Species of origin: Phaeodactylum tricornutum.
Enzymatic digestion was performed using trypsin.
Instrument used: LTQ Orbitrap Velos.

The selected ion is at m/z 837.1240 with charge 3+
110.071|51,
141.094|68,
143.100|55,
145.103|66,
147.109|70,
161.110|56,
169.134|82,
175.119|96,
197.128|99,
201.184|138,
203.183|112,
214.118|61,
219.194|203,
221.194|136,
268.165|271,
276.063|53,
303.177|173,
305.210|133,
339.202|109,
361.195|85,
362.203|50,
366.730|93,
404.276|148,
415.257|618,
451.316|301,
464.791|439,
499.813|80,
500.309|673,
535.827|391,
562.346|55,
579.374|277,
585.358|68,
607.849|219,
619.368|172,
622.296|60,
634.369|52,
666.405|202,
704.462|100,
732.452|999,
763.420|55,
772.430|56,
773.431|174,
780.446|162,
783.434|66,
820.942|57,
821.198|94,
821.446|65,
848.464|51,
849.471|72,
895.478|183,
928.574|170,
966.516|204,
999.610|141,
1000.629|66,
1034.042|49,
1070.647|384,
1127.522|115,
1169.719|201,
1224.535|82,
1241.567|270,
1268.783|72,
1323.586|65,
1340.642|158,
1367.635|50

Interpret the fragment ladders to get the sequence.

Precursor at m/z 837.1240 and 3+, hence neutral mass 2508.350 Da.

Stepping through the y ions from the C-terminus, beginning from water plus a proton (19.018):
y1 451.316: +432.298 = K(+304.21)
y? 579.374: +128.058 = possibly Q, or A + G
y? 666.405: +87.031 = S
y? 780.446: +114.041 = N
y? 895.478: +115.032 = D
y? 966.516: +71.038 = A
y? 1241.567: +275.051 = possibly C(+57.02) + D
y? 1340.642: +99.075 = V
Final y -> MH+: 1168.72 = an unread stretch

Here is the b series, read from the N-terminus and starting from a proton (1.007):
b1 404.276: +403.269 = V with the terminal +304.21
b3 562.346: +158.070 = possibly A + S, or G + T
b4 619.368: +57.022 = G
b5 732.452: +113.084 = L/I
b7 928.574: +196.122 = possibly P + V
b8 999.610: +71.036 = A
b9 1070.647: +71.037 = A
b10 1169.719: +99.072 = V
b11 1268.783: +99.064 = V

Combined: [iTRAQ8plex]-V[gap 158.070]GL[gap 196.122]AAVV[gap 275.051]ADNS[gap 128.058]K[iTRAQ8plex]. These steps give only the mass of each gap. I and L are not distinguished.

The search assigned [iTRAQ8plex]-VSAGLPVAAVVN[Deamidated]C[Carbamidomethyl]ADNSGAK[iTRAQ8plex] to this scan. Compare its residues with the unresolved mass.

158.070: SA, 158.069 by calculation
196.122: PV, 196.121 by calculation
275.051: N[Deamidated]C[Carbamidomethyl], 275.058 by calculation
128.058: GA, 128.059 by calculation
Calculated mass 2508.347 Da; observed 2508.350 Da.

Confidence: very likely, 95%
Assigned peaks:
451.316: y1+
579.374: y3+
666.405: y4+
780.446: y5+
895.478: y6+
966.516: y7+
1241.567: y9+
1340.642: y10+
404.276: b1+
562.346: b3+
619.368: b4+
732.452: b5+
928.574: b7+
999.610: b8+
1070.647: b9+
1169.719: b10+
1268.783: b11+
763.420: y5-NH3+
1224.535: y9-NH3+
704.462: a5+
169.134: int PV-CO
197.128: int PV
268.165: int GLP
276.063: int N[Deamidated]C[Carbamidomethyl]
339.202: int AGLP
305.210: whole tag